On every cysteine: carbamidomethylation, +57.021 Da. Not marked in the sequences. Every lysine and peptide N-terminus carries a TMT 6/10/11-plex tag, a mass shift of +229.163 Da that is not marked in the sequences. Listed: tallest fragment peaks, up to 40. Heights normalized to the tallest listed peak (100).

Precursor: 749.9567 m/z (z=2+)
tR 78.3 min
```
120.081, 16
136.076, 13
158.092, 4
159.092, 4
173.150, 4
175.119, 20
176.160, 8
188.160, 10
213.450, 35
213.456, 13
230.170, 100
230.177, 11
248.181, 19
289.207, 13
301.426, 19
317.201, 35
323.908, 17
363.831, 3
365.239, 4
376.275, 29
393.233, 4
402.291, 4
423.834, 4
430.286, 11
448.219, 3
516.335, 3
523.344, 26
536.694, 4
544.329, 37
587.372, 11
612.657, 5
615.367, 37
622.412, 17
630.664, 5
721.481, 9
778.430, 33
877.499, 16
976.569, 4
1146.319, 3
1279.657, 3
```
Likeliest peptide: SINAYVVFK
Probability correct: 99%
Alternative assignments: none
Chemical formula: C66[13C]8H117N13[15N]2O17
Calculated mass: 1497.8961 Da
Bond coverage: 8 of 8
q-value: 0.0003
Source protein: RNA-binding protein 34 (Rbm34, Q8C5L7)
Protein's organism: Mus musculus
Peak annotations: immonium F at 120.081, immonium Y at 136.076, whole tag at 230.170, a1 at 289.207, b1 at 317.201, y1 at 376.275, a2 at 402.291, b2 at 430.286, NAYV internal at 448.219, a3 at 516.335, y2 at 523.344, b3 at 544.329, a4 at 587.372, b4 at 615.367, y3 at 622.412, y4 at 721.481, b5 at 778.430, b6 at 877.499, b7 at 976.569

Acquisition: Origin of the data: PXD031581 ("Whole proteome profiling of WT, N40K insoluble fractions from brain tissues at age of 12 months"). Derived from Mus musculus. Hippocampus extracted with RIPA; insoluble pellet in 8 M urea/2% SDS, in-gel digestion, TMT labeling, basic pH RP-HPLC into 80 fractions, 2.5 h C18 nanoLC gradient, Q Exactive HF data-dependent MS/MS. The sample: run type: fraction series; material: hippocampus; time: 12 months of age; extract: RIPA-insoluble fraction (8 M urea, 2% SDS); tmt mix: wild type and N40K transgenic; fraction: 32. Protease: trypsin. Note that the data were acquired on Q Exactive HF with HCD fragmentation.